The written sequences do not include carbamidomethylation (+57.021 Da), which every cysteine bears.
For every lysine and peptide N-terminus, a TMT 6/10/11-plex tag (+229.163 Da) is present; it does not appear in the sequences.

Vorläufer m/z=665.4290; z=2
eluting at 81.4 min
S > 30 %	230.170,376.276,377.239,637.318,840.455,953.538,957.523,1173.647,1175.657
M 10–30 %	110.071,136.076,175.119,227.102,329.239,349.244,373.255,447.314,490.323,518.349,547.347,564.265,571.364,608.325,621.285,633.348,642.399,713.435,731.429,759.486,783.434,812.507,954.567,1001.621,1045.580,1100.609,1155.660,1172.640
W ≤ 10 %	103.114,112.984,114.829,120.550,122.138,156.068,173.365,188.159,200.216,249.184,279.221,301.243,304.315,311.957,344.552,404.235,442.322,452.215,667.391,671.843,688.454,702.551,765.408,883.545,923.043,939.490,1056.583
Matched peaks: 376.276 -> y1 +K; 447.314 -> y2 +A; 518.349 -> y3 +A; 688.454 -> y5 +AV; 759.486 -> y6 +A; 1001.621 -> y8 +LE; 329.239 -> b1 +V; 442.322 -> b2 +L; 571.364 -> b3 +E; 642.399 -> b4 +A; 713.435 -> b5 +A; 812.507 -> b6 +V; 883.545 -> b7 +A; 301.243 -> a1; 230.170 -> cleaved tag
Candidate: VLEAAVAAK (prob. 99%)
Precursor error: +0.1 ppm
Intensity explained: 27%
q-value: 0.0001
Observed mass: 1328.843 Da

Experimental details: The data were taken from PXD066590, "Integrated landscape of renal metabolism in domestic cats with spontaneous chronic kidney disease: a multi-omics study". The sample was taken from Felis catus. Recorded for this sample: material: kidney medulla. Protein digestion was performed with trypsin. The instrument was Orbitrap Fusion Lumos.